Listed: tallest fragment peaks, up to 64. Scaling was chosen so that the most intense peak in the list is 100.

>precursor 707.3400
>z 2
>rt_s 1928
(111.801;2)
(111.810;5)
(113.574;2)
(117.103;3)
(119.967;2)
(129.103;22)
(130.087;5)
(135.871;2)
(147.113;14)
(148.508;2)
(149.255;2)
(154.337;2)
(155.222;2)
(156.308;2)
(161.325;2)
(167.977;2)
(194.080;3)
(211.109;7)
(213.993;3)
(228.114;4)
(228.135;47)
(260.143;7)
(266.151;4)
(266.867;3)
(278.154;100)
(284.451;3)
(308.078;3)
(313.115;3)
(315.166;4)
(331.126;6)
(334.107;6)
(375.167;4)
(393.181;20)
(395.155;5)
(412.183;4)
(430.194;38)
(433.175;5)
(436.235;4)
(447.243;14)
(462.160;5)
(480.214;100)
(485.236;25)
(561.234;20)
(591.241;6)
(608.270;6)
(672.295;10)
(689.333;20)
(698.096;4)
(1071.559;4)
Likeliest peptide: (+43.01)-KFADTTVQSDMK
Match confidence: good, 90%
Mods: carbamylation on the N-terminus; Calculated mass: 1412.6606 Da; Mass error: +3.4 ppm; Share of listed intensity explained: 72%; Bond coverage: 5 of 11; Order not shown by the fragments: K1-V7
Peak identities: y1 (147.11), y2 (278.15), y3 (393.18), y4 (480.21), y5 (608.27), y1-H2O (129.10), y1-NH3 (130.09), y2-H2O (260.14), y3-H2O (375.17), y5-NH3 (591.24), b6-H2O (689.33), internal VQ (228.14), internal QSD-H2O (313.12), internal VQS (315.17), internal QSD (331.13), internal SDM (334.11), internal VQSD (430.19)

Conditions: Source organism: Homo sapiens. Proteins were digested with trypsin. These are HCD spectra.